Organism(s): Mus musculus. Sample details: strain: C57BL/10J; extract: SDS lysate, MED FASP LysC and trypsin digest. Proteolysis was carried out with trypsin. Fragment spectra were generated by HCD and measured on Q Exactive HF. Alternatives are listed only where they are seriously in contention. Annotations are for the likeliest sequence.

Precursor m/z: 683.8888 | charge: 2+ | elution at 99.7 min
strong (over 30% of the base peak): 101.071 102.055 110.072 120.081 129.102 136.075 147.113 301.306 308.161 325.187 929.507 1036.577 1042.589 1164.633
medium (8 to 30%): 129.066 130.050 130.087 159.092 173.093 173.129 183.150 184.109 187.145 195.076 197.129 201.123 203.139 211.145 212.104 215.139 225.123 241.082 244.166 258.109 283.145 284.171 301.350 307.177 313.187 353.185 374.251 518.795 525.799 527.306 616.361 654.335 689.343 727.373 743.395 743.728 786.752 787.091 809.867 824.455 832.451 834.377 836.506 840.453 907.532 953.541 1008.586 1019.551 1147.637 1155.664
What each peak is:
203.139  y2
929.507  y8
1042.589  y9
1155.664  y10
212.104  b2
325.187  b3
836.506  b7
907.532  b8
1036.577  b9
518.795  b9 2+
1164.633  b10
313.187  y3-H2O
195.076  b2-NH3
307.177  b3-H2O
308.161  b3-NH3
1019.551  b9-NH3
184.109  a2
1008.586  a9
101.071  Q immonium
102.055  E immonium
First choice: NPILERLAEQIA (confidence 0.99)
Modified residues: none
Molecular formula: C60H103N17O19
Theoretical neutral mass: 1365.7616 Da
Precursor mass error: +1.0 ppm
Intensity explained: 44%
Protein's organism: Mus musculus
Cleavage: one end was not made by the enzyme
Stretches of unproven order: N1-P2, E5-L7, I11-A12